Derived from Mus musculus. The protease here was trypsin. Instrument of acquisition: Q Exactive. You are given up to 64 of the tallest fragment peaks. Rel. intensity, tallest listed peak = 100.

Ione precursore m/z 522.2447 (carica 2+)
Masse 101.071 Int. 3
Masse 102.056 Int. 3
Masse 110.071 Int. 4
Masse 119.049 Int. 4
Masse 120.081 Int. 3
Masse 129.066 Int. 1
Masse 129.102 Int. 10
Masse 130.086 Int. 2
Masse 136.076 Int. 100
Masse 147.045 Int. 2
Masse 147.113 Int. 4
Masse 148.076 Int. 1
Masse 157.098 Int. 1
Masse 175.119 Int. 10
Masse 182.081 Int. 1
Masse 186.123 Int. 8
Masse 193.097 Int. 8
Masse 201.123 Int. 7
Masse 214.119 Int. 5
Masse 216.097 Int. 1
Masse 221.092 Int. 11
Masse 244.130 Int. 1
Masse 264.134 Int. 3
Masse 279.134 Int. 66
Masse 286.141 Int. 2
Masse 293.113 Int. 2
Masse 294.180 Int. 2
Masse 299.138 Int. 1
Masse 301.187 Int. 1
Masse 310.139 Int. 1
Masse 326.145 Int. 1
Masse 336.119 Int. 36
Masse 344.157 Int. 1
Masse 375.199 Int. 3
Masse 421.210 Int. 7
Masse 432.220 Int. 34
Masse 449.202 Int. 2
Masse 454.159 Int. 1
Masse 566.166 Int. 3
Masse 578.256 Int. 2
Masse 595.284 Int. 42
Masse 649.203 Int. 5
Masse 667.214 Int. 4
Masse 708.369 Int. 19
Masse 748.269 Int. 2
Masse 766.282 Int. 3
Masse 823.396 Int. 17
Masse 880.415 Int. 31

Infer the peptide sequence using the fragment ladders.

With a charge of 2+, the precursor at m/z 522.2447 amounts to 1042.475 Da as a neutral molecule.

y series | from C-terminus | start H2O + H+ (19.018):
y1 175.119: +156.101 = R
y3 375.199: +200.080 = possibly A + E, or C + P
y4 432.220: +57.021 = G
y5 595.284: +163.064 = Y
y6 708.369: +113.085 = L/I
y7 823.396: +115.027 = D
y8 880.415: +57.019 = G
Delta (MH+ - last y): 163.07 = Y

b series read N-terminus first; origin at a proton (1.007):
b2 221.092: +220.085 = possibly G + Y
b3 336.119: +115.027 = D
b4 449.202: +113.083 = L/I

Result: YGDLYG{200.080}R, incomplete where a mass is shown. Read L as L or I.

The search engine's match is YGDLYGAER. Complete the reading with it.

200.080 Da is AE, whose residues add up to 200.080.
Whole peptide: calculated 1042.472 Da, measured 1042.475.

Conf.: 99%
Identified fragments:
mz,ion
101.071,internal GA-28
102.056,Imm-E
129.066,internal GA
136.076,Imm-Y
175.119,y1
193.097,a2
221.092,b2
286.141,internal GDL
336.119,b3
375.199,y3
421.210,a4
432.220,y4
449.202,b4
578.256,y5-17
595.284,y5
708.369,y6
823.396,y7
880.415,y8